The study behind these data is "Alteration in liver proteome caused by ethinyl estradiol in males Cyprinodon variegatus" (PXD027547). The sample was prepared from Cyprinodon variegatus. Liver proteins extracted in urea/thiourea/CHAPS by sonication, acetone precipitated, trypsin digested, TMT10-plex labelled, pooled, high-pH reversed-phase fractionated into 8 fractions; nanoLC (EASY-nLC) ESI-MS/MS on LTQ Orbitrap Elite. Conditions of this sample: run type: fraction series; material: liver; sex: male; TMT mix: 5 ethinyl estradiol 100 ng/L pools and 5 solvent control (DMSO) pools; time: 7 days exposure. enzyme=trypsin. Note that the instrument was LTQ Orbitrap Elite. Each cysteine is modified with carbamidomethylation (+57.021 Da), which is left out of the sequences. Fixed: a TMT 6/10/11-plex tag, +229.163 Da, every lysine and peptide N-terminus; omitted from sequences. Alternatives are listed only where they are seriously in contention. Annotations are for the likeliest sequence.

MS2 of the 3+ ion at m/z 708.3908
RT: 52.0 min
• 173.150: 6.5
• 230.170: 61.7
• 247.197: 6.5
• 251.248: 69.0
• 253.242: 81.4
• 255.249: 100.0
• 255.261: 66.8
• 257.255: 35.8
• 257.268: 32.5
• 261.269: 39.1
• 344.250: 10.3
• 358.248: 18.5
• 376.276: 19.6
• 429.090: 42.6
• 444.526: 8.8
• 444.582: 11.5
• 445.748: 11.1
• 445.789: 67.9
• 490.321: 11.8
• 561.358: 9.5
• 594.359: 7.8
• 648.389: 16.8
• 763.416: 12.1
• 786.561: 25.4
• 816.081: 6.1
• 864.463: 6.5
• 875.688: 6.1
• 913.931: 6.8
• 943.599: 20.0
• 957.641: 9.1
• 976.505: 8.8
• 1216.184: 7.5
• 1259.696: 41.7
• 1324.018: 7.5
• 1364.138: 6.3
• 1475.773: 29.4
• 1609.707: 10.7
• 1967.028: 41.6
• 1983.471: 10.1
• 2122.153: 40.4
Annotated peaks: 230.170 whole tag | 358.248 b2++ | 376.276 y1+ | 490.321 y2+ | 561.358 y3+ | 648.389 y4+ | 763.416 y5+ | 786.561 a3+ | 864.463 y6+ | 943.599 b4+ | 1259.696 b8+ | 1475.773 b10+
Sequence: KQVEGSGDTDSANK
Posterior probability: 0.99
Also possible: n/a
Modified residues: only the fixed ones; Chemical formula: C80[13C]12H154N21[15N]3O32; Calculated mass: 2122.1475 Da; Intensity explained: 26%; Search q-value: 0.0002; Protein match: Ran-specific GTPase-activating protein (A0A3Q2GFB6); Location: 163-176; Precursor neutral mass: 2122.151 Da